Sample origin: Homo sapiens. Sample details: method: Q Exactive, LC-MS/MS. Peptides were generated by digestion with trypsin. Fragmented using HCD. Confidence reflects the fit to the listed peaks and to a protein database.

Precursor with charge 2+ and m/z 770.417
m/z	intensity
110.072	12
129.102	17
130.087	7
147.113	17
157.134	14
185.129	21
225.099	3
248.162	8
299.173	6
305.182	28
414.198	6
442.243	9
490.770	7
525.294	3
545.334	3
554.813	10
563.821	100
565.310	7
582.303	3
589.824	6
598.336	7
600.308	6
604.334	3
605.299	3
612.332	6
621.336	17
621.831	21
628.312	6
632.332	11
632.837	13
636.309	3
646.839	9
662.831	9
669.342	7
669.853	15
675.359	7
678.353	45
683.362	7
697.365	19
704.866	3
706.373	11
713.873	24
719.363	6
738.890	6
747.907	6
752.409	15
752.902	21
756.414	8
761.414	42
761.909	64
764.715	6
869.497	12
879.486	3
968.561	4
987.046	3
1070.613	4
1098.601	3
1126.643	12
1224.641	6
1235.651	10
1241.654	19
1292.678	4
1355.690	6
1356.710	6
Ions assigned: y1 +K 147.11; y2 +T 248.16; y3 +G 305.18; y4 +H 442.24; y6 +AS 600.31; y7 +R 756.41; y8 +L 869.50; y9 +V 968.56; y11 +GT 1126.64; y11++ 563.82; y12 +N[+0.9840] 1241.65; y12++ 621.34; y13 +N 1355.69; y13++ 678.35; y14++ +A 713.87; b2 +LA 185.13; b3 +N 299.17; b4 +N[+0.9840] 414.20; b11 1098.60; b12 +H 1235.65; b13 +G 1292.68; b13++ 646.84; b14++ +T 697.37; y1-H2O 129.10; y1-NH3 130.09; y6-H2O 582.30; y11-H2O++ 554.81; y12-NH3 1224.64; y12-H2O++ 612.33; y13-H2O++ 669.34; y14-H2O++ 704.87; a2 157.13; p-H2O++ 761.41; p-NH3++ 761.91; internal SH 225.10; imm. H 110.07
Peptide: LANN[+0.9840]GTVLRASHGTK
Posterior probability: 0.99
Not ruled out: none close
Modified residues: deamidation on N4
Backbone bonds with an ion: 12 of 14
Precursor neutral mass: 1538.819 Da